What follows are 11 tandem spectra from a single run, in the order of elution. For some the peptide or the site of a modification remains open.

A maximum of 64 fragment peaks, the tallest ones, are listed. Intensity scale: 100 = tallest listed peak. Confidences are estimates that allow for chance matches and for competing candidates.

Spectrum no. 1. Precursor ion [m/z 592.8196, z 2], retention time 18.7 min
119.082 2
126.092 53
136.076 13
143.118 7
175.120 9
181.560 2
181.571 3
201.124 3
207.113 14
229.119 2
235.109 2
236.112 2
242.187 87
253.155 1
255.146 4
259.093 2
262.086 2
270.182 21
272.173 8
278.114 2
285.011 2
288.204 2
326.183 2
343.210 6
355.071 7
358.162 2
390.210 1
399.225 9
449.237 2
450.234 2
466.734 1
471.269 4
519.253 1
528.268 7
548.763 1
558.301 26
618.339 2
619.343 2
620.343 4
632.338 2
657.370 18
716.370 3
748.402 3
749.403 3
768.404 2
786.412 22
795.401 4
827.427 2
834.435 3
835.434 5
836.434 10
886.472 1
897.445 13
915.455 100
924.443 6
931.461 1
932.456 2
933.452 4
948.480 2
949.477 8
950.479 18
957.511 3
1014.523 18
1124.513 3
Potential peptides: {"K(ac)VEEVSQAPR": "99%"}
Mods: acetylation on K1
Elemental formula: C50H85N15O18
Cleavages seen: 9 of 9
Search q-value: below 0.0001
Protein match: Eukaryotic initiation factor 4F subunit p130 (TIF4632, P39936)
Fragment ions: imm K(ac)-NH3 = 126.092 | a1 = 143.118 | y1 = 175.120 | internal VE-CO = 201.124 | internal VE = 229.119 | a2 = 242.187 | b2-NH3 = 253.155 | y2-NH3 = 255.146 | internal EE = 259.093 | b2 = 270.182 | y2 = 272.173 | y3-NH3 = 326.183 | y3 = 343.210 | internal VEE = 358.162 | b3 = 399.225 | y4 = 471.269 | b4 = 528.268 | y5 = 558.301 | y6 = 657.370 | y7-H2O = 768.404 | y7 = 786.412 | y8-H2O = 897.445 | y8 = 915.455 | y9 = 1014.523
Probable co-eluting peptide: TC(cam)EYIESQR/2 at m/z 593.26, with b2 = 262.086 | y3 = 390.210 | y4 = 519.253 | y5 = 632.338 | y6 = 795.401 | y7 = 924.443

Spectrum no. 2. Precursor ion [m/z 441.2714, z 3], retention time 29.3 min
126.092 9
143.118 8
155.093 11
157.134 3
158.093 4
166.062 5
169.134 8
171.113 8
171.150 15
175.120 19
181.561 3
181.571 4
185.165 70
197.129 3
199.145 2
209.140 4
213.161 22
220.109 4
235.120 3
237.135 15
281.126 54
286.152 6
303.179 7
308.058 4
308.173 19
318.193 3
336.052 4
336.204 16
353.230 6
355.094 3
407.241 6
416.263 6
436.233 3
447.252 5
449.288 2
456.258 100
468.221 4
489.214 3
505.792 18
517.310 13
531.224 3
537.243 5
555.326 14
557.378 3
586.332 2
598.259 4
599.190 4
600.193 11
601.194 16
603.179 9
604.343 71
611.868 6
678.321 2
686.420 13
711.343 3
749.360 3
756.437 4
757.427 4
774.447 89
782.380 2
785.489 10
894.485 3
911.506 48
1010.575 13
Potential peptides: {"VIVVHK(ac)STIQR": "99%"}
Mods: acetylation on K6
Elemental formula: C59H104N18O16
Cleavages seen: 10 of 10
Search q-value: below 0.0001
Protein match: Isocitrate dehydrogenase [NAD] subunit 2, mitochondrial (IDH2, P28241)
Fragment ions: imm K(ac)-NH3 = 126.092 | imm K(ac) = 143.118 | y1-NH3 = 158.093 | internal VV-CO = 171.150 | y1 = 175.120 | a2 = 185.165 | internal VV = 199.145 | internal VH-CO = 209.140 | b2 = 213.161 | internal VH = 237.135 | y2-NH3 = 286.152 | y2 = 303.179 | internal HK(ac) = 308.173 | internal VVH = 336.204 | internal VHK(ac) = 407.241 | y3 = 416.263 | y7-H2O^2+ = 447.252 | internal IVVH = 449.288 | y7^2+ = 456.258 | y8^2+ = 505.792 | y4 = 517.310 | y9^2+ = 555.326 | y5-H2O = 586.332 | y5 = 604.343 | y10^2+ = 611.868 | y6-H2O = 756.437 | y6-NH3 = 757.427 | y6 = 774.447 | y7-NH3 = 894.485 | y7 = 911.506 | y8 = 1010.575

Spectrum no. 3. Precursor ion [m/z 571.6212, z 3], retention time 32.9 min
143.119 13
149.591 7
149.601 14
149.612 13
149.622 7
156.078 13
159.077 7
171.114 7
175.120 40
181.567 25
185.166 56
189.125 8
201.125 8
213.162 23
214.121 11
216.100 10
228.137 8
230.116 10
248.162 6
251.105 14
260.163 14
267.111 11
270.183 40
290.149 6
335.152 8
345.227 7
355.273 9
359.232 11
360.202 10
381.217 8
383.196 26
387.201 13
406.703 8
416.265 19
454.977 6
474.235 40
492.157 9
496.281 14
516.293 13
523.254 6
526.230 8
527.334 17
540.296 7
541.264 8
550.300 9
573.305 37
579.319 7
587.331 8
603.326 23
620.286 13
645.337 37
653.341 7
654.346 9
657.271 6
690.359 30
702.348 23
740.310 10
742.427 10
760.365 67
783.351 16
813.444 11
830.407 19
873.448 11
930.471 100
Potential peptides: {"SAPDK(ac)ITQQEVSPDR": "99%"}
Mods: acetylation on K5
Elemental formula: C71H117N21O28
Cleavages seen: 10 of 14
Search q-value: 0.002
Protein match: Flavin carrier protein 1 (FLC1, Q08967)
Fragment ions: imm K(ac) = 143.119 | b2 = 159.077 | y1 = 175.120 | a3 = 228.137 | y2 = 290.149 | internal PDK(ac) = 383.196 | y3 = 387.201 | y7-H2O^2+ = 406.703 | y4 = 474.235 | internal PDK(ac)I = 496.281 | b5-H2O = 523.254 | b5 = 541.264 | y5 = 573.305 | b6 = 654.346 | y6 = 702.348 | y7 = 830.407

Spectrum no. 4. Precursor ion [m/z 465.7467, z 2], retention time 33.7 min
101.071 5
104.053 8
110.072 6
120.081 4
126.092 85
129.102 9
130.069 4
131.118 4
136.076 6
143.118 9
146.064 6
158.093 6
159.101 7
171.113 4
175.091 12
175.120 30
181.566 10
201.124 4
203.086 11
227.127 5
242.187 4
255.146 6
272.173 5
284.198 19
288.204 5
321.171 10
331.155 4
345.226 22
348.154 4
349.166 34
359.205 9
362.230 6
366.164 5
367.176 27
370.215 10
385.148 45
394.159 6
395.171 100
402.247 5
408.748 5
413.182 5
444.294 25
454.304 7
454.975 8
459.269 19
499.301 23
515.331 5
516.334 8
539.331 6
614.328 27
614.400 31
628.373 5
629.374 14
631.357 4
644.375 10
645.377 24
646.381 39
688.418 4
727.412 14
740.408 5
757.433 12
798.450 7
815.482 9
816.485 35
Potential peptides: {"(ac)-MQK(ac)GNIR": "90%"}
Mods: acetylation on the N-terminus and acetylation on K3
Elemental formula: C38H67N13O12S
Cleavages seen: 6 of 6
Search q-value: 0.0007
Protein match: 5-oxoprolinase (OXP1, P28273)
Fragment ions: imm Q = 101.071 | imm M = 104.053 | imm K(ac)-NH3 = 126.092 | imm K(ac) = 143.118 | a1 = 146.064 | y1-NH3 = 158.093 | y1 = 175.120 | y2 = 288.204 | y3 = 402.247 | y4 = 459.269 | y5 = 629.374 | y6-NH3 = 740.408 | y6 = 757.433

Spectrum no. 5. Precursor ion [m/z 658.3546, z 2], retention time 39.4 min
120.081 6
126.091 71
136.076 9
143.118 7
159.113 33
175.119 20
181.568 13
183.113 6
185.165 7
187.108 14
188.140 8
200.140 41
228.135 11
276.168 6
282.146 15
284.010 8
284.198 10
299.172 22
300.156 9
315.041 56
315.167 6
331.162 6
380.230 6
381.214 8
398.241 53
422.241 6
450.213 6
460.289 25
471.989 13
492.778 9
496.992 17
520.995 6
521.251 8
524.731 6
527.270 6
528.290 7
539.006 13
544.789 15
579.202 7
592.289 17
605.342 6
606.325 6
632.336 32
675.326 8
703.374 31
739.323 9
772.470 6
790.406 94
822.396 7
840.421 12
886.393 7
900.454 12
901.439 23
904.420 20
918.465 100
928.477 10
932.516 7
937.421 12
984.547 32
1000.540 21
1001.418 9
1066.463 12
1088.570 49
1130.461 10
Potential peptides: {"NLK(ac)QSAGDALTR": "99%"}
Mods: acetylation on K3
Elemental formula: C54H94N18O20
Cleavages seen: 8 of 11
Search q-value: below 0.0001
Protein match: Sulfite reductase [NADPH] subunit beta (MET5, P47169)
Fragment ions: imm K(ac)-NH3 = 126.091 | imm K(ac) = 143.118 | y1 = 175.119 | a2 = 200.140 | b2 = 228.135 | y2 = 276.168 | internal LK(ac) = 284.198 | internal K(ac)Q = 299.172 | internal DAL = 300.156 | b3-H2O = 380.230 | b3-NH3 = 381.214 | b3 = 398.241 | y4 = 460.289 | y10^2+ = 544.789 | y6 = 632.336 | y7 = 703.374 | y8 = 790.406 | y9-H2O = 900.454 | y9-NH3 = 901.439 | y9 = 918.465 | y10 = 1088.570

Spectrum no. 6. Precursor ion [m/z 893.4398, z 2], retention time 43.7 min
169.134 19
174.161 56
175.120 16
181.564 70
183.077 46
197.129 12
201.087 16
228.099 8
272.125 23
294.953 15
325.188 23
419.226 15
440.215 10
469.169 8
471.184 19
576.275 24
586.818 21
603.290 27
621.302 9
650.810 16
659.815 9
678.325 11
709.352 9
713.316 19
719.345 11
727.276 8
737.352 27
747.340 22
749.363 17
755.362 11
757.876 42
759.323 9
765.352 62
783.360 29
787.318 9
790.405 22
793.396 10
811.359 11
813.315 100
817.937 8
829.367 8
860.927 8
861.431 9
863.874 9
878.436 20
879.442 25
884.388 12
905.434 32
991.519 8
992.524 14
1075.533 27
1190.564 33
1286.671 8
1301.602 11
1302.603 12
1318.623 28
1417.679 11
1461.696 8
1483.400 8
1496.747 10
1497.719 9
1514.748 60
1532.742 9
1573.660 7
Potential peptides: {"(ac)-SAAPVQDK(ac)DTLSNAER": "99%"}
Mods: acetylation on the N-terminus and acetylation on K8
Elemental formula: C73H120N22O30
Cleavages seen: 10 of 15
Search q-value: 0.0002
Protein match: Mediator of RNA polymerase II transcription subunit 15 (GAL11, P19659)
Fragment ions: y1 = 175.120 | b2-H2O = 183.077 | b2 = 201.087 | b3 = 272.125 | internal PVQ = 325.188 | internal PVQD = 440.215 | y5 = 576.275 | y11-H2O^2+ = 650.810 | y11^2+ = 659.815 | y12^2+ = 709.352 | y13-NH3^2+ = 749.363 | y13^2+ = 757.876 | y7 = 790.405 | y14^2+ = 793.396 | y8 = 905.434 | y9 = 1075.533 | y10 = 1190.564 | y11-NH3 = 1301.602 | y11-NH3 13C = 1302.603 | y11 = 1318.623 | y13-H2O = 1496.747 | y13-NH3 = 1497.719 | y13 = 1514.748

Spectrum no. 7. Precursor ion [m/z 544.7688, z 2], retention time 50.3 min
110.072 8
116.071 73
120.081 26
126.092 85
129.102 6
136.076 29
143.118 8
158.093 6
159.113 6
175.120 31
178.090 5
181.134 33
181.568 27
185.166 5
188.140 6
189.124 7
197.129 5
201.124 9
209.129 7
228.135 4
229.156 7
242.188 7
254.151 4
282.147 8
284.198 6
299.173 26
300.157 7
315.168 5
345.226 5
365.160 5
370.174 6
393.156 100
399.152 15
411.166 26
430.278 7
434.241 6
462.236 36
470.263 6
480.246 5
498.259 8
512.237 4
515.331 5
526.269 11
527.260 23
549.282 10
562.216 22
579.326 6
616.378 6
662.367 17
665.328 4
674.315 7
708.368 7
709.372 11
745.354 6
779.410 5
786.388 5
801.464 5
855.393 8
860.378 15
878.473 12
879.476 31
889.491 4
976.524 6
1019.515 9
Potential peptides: {"K(ac)QYPDADIP": "50%", "K(ac)QYPDADLP": "50%"}
Mass alone cannot separate the I and L versions.
Fragment ions (top candidate): y1 = 116.071 | imm K(ac)-NH3 = 126.092 | imm Y = 136.076 | a1 = 143.118 | y2 = 229.156 | b2-NH3 = 282.147 | b2 = 299.173 | internal ADI = 300.157 | internal PDAD = 399.152 | a3 = 434.241 | b3 = 462.236 | y5-H2O = 512.237 | b5 = 674.315 | b6 = 745.354 | b7 = 860.378

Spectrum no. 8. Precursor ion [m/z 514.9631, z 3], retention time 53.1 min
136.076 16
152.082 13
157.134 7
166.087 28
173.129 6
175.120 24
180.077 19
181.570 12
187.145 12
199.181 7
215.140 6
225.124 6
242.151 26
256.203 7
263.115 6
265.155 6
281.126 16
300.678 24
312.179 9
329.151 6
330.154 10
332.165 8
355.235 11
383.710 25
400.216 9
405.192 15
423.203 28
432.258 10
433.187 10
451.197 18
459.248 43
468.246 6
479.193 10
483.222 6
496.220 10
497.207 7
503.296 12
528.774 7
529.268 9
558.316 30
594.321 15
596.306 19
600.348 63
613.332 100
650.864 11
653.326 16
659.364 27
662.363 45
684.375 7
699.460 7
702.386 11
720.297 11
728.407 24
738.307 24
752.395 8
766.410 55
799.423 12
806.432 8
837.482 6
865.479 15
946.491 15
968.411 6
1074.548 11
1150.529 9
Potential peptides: {"IAM(ox)ISK(ac)IGAPASGLR": "99%"}
Mods: oxidation on M3 and acetylation on K6
Elemental formula: C67H119N19O20S
Cleavages seen: 7 of 14
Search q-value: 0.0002
Protein match: Coatomer subunit alpha (COP1, P53622)
Fragment ions: a2 = 157.134 | y1 = 175.120 | y6^2+ = 300.678 | b3 = 332.165 | y4 = 432.258 | y5 = 503.296 | y6 = 600.348 | b6-H2O = 684.375 | b6 = 702.386 | y8 = 728.407

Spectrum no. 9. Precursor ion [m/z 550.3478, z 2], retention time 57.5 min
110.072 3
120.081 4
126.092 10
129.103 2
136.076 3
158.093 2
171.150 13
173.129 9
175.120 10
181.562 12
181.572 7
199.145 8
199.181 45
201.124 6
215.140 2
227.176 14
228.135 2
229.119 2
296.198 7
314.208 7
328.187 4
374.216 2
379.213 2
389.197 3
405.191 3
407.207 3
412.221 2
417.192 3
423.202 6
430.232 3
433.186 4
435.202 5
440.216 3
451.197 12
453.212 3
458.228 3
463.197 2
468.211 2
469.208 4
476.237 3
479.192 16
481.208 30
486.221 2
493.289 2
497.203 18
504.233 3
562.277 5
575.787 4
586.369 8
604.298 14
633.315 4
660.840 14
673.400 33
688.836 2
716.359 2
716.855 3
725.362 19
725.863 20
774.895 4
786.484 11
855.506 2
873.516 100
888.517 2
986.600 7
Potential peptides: {"IISISGQLIR": "99%"}
Mods: none
Elemental formula: C49H90N14O14
Cleavages seen: 6 of 9
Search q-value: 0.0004
Protein match: Suppressor of glycerol defect protein 1 (SGD1, Q06132)
Fragment ions: y1-NH3 = 158.093 | internal IS-CO = 173.129 | y1 = 175.120 | a2 = 199.181 | internal IS = 201.124 | b2 = 227.176 | b3-H2O = 296.198 | b3 = 314.208 | y5 = 586.369 | y6 = 673.400 | y7 = 786.484 | y8-H2O = 855.506 | y8 = 873.516 | y9 = 986.600

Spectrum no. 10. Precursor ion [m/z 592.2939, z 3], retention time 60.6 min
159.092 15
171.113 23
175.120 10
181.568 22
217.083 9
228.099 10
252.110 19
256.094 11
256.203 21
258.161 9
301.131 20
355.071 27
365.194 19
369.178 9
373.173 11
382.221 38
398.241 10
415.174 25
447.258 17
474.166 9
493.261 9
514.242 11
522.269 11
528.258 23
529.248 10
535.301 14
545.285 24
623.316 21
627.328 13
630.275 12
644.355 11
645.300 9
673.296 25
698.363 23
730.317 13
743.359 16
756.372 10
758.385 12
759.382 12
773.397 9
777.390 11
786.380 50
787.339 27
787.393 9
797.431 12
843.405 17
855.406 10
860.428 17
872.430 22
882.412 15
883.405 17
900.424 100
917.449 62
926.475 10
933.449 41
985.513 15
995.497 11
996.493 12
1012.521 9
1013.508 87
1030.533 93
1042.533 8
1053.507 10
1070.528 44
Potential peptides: {"EK(ac)DTNIVFYTSPYR": "90%"}
Mods: acetylation on K2
Elemental formula: C81H119N19O26
Cleavages seen: 7 of 13
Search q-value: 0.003
Protein match: Broad-range acid phosphatase DET1 (DET1, Q99288)
Fragment ions: y1 = 175.120 | y4 = 522.269 | y5 = 623.316 | b5 = 630.275 | b6 = 743.359 | y6 = 786.380 | y7 = 933.449

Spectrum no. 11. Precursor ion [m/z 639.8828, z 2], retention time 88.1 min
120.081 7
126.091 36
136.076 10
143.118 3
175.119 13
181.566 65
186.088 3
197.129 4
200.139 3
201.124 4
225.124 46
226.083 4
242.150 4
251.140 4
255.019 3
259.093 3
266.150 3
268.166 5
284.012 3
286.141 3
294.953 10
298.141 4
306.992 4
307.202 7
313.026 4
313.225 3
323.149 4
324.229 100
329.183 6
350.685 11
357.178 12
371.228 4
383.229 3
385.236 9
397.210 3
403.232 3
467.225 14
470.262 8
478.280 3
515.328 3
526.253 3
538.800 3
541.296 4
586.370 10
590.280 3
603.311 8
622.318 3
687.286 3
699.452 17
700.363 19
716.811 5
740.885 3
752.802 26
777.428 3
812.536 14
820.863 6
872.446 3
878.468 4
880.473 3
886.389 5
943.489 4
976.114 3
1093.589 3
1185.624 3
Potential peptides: {"(pyro)-QNAK(ac)LLANLIR": "90%"}
Mods: cyclisation to pyroglutamate on the N-terminus and acetylation on K4
Elemental formula: C57H99N17O16
Cleavages seen: 7 of 10
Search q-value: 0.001
Protein match: Exosome complex exonuclease RRP6 (RRP6, Q12149)
Fragment ions: imm K(ac)-NH3 = 126.091 | imm K(ac) = 143.118 | y1 = 175.119 | b2 = 226.083 | b4 = 467.225 | y4 = 515.328 | y5 = 586.370 | y6 = 699.452 | y7 = 812.536 | b8 = 878.468

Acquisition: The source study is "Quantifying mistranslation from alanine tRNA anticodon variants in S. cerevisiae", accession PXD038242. Sample: Saccharomyces cerevisiae. Experimental condition: material: cells; medium: medium lacking leucine and uracil. Digest: trypsin. MS instrument: Orbitrap Eclipse | fragmentation: HCD.